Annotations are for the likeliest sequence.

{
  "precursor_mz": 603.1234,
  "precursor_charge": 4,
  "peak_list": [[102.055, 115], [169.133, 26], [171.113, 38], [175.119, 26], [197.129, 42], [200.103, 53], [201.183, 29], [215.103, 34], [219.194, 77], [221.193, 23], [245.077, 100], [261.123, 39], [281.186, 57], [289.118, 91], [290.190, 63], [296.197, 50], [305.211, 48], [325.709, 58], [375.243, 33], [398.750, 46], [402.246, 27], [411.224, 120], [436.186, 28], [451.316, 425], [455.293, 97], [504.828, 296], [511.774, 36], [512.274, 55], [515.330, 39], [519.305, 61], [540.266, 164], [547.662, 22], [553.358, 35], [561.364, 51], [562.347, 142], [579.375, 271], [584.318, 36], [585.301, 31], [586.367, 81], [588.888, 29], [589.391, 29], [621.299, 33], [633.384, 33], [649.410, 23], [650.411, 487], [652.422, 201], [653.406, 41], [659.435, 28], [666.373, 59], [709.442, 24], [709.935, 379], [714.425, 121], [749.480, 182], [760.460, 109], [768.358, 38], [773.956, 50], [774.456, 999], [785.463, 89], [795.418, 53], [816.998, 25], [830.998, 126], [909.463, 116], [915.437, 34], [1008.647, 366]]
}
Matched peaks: [(102.055, "Imm-E"), (169.133, "int VP-CO"), (171.113, "int VA"), (197.129, "int VP"), (200.103, "int AQ"), (215.103, "int VD"), (245.077, "int DE"), (290.190, "y_2(2+)"), (296.197, "int VPV"), (305.211, "tag ion"), (325.709, "y_3(2+)"), (375.243, "y_4(2+)"), (398.750, "b_4(2+)"), (411.224, "int PVVD"), (451.316, "y_1"), (455.293, "b_5(2+)"), (504.828, "b_6(2+)"), (540.266, "int PVVDE"), (553.358, "b_7(2+)"), (561.364, "y_2-H2O"), (562.347, "y_2-NH3"), (579.375, "y_2"), (633.384, "y_3-NH3"), (650.411, "y_3"), (652.422, "b_9(2+)"), (659.435, "b_3"), (709.935, "b_10(2+)"), (749.480, "y_4"), (774.456, "b_11(2+)"), (830.998, "b_12(2+)"), (1008.647, "b_6")]
Candidates: {"(itraq8)-LLQHLVPVVDEIVAQK(itraq8)": "almost certain"}
PTMs: an iTRAQ 8-plex tag on the N-terminus and an iTRAQ 8-plex tag on K16
Molecular formula: C97[13C]14H189N27[15N]2O29
Calculated monoisotopic mass: 2408.4616 Da
Explained intensity: 76%
Backbone bonds with an ion: 12 of 15
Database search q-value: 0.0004
Measured neutral mass: 2408.464 Da
Stretches of unproven order: L1-Q3

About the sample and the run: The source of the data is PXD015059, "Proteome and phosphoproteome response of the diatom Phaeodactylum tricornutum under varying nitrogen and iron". The sample comes from Phaeodactylum tricornutum. Sample conditions: material: cells. Protease: trypsin. Mass spectrometer used: LTQ Orbitrap Velos.